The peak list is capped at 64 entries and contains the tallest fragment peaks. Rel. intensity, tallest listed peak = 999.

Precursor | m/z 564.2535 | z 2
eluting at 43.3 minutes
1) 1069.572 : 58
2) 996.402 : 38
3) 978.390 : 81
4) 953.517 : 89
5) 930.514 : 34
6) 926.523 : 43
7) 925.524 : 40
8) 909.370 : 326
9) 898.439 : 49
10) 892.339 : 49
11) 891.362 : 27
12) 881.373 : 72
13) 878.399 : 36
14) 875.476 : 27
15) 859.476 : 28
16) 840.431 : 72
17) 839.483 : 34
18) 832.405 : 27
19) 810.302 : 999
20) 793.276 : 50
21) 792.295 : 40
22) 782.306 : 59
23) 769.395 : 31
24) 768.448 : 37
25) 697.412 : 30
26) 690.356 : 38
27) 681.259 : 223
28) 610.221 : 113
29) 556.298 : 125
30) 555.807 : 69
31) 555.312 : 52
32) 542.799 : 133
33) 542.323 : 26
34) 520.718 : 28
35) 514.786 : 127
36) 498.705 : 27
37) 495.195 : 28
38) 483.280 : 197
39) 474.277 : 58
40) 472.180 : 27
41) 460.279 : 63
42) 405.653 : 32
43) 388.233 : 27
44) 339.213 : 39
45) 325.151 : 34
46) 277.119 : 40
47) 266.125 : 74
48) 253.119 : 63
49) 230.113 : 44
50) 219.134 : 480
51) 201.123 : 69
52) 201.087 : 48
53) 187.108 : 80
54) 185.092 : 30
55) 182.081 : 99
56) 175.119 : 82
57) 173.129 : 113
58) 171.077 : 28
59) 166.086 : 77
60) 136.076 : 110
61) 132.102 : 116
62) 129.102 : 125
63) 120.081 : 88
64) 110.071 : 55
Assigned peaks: y1+ +L (132.102), y2+ +S (219.134), b2+ +HQ (266.125), b4+ +ND (495.195), b5+ +D (610.221), b6+ +A (681.259), b7+ +E (810.302), b7++ (405.653), b8+ +V (909.370), b9+ +S (996.402), b9++ (498.705), y2-H2O+ (201.123), b7-H2O+ (792.295), b7-NH3+ (793.276), b8-H2O+ (891.362), b8-NH3+ (892.339), b9-H2O+ (978.390), a7+ (782.306), a8+ (881.373), internal-VS (187.108), internal-AE (201.087), immonium H (110.071)
Match: HQNDDAEVSL
Confidence: 99%
Alternative assignments: n/a
Mods: none | Protein: FACT complex subunit SSRP1 (SSRP1, Q08945) | Protein positions: 151-160 | Species: Homo sapiens | Stretches of unproven order: H1-Q2, N3-D4

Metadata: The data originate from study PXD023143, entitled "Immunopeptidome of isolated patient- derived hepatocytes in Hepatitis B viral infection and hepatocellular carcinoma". The sample derives from Homo sapiens. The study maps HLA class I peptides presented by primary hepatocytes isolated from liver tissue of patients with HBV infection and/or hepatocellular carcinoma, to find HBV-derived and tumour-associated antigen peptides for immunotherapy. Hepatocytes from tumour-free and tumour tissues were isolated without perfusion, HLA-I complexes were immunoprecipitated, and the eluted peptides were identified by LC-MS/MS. The sample: extract: HLA-I bound peptides (immunoprecipitation). Proteolytic digestion was not part of the sample preparation. Setup: Orbitrap Fusion Lumos, HCD.